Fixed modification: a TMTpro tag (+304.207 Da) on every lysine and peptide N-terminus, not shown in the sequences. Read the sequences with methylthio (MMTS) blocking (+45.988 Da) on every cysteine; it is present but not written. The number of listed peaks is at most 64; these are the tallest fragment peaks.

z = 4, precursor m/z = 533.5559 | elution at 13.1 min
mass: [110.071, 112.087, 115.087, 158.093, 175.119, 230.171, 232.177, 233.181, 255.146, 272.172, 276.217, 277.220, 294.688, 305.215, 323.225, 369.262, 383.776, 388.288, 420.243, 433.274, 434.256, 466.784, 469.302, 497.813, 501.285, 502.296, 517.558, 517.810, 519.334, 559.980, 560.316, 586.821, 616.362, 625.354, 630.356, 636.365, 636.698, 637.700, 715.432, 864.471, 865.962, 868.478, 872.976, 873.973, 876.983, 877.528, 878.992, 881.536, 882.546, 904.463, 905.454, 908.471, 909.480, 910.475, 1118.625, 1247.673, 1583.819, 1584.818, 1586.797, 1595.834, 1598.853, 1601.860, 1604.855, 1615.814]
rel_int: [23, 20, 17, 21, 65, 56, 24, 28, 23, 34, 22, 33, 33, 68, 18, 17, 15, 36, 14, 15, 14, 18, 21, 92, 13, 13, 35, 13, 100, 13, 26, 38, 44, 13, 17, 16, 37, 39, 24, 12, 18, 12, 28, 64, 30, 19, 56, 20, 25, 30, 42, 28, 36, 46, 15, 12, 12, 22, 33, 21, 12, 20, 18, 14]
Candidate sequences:
1. M[+15.9949]KEGENNKPR 90%
PTMs: oxidation on M1
Mass error: -4.3 ppm
Share of listed intensity explained: 18%
Protein match: Chromobox protein homolog 5 (CBX5, P45973)
Neutral mass: 2130.194 Da
Residues the ladder does not order: M1-K2, G4-E5, N6-K8
Fragment annotation:
y1	175.119
y2	272.172
y5²⁺	466.784
y7	1118.625
y8	1247.673
y1-NH3	158.093
y2-NH3	255.146
prec-CH4SO⁴⁺	517.558
imm. R-NH3	112.087
whole tag	305.215
prec-CH4SO⁴⁺ iso1	517.810

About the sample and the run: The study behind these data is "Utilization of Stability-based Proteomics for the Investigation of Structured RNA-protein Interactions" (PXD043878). The material is from Homo sapiens. Digestion was done with trypsin. Spectra from Orbitrap Exploris 480, fragmentation method HCD.